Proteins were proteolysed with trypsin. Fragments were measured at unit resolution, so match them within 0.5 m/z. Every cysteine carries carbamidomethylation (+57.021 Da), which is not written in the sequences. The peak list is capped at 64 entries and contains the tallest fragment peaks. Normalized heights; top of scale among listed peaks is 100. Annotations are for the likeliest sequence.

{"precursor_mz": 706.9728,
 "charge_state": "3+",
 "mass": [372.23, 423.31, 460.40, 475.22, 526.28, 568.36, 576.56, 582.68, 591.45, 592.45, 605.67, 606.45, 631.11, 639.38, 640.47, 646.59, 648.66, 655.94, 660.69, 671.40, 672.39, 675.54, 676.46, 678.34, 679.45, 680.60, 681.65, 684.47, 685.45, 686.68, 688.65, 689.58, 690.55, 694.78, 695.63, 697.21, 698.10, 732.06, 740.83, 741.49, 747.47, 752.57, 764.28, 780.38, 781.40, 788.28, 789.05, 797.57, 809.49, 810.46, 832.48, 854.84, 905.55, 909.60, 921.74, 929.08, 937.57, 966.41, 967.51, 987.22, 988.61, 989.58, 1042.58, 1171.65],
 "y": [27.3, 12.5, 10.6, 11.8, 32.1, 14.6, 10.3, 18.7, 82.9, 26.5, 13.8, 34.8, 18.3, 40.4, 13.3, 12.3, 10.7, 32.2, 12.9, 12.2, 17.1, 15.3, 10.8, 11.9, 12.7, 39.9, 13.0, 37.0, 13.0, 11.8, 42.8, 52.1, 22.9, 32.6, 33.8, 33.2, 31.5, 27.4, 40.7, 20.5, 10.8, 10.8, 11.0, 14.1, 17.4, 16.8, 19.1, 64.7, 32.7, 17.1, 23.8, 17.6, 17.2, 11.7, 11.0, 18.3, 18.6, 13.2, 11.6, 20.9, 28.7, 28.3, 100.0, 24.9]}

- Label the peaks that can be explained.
  526.28  y4
639.38  y5 +L
752.57  y6 +I
809.49  y7 +G
937.57  y8 +Q
780.38  b7
966.41  b9 +AD
655.94  b12 2+ +SEQ
684.47  b13 2+ +G
740.83  b14 2+ +I
797.57  b15 2+ +L
854.84  b16 2+ +D
905.55  b17 2+ +T
987.22  b18 2+ +Y
568.36  b5 or y10-H2O 2+
640.47  y5 iso1
810.46  y7 iso1

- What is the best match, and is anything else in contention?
  HEADDPDADSEQGILDTYK, probability 99%

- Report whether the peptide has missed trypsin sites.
  None present.